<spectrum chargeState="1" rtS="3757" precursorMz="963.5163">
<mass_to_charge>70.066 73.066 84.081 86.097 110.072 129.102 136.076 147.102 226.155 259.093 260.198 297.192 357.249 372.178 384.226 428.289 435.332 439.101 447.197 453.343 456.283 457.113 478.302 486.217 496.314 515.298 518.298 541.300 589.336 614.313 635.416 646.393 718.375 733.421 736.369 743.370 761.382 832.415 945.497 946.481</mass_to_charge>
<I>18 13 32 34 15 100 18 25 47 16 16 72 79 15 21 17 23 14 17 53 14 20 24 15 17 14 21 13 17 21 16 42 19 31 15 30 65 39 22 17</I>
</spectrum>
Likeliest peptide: TESPAKFAL
Certainty: 0.99
Also possible: none
Molecular formula: C44H70N10O14; Precursor error: +1.8 ppm; Bonds covered: 6 of 8; Taxon: Homo sapiens
Fragment annotation: 478.302 is y4; 646.393 is y6; 733.421 is y7; 486.217 is b5; 614.313 is b6; 761.382 is b7; 832.415 is b8; 743.370 is b7-H2O; 945.497 is p-H2O; 946.481 is p-NH3; 297.192 is PAK internal; 384.226 is SPAK internal; 515.298 is PAKFA internal; 70.066 is imm P; 84.081 is imm K-NH3; 86.097 is imm L/I

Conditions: organism=Homo sapiens. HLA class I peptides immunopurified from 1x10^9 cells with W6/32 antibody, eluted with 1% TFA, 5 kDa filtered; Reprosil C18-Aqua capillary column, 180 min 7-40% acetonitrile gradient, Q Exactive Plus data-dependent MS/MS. Sample details: strain: HMy2.C1R transfected with HLA-B*40:02; material: B lymphoblastoid cells; extract: HLA class I-bound peptides (W6/32 immunoaffinity, acid elution). The workflow contained no protease digestion step. The data were collected using HCD fragmentation.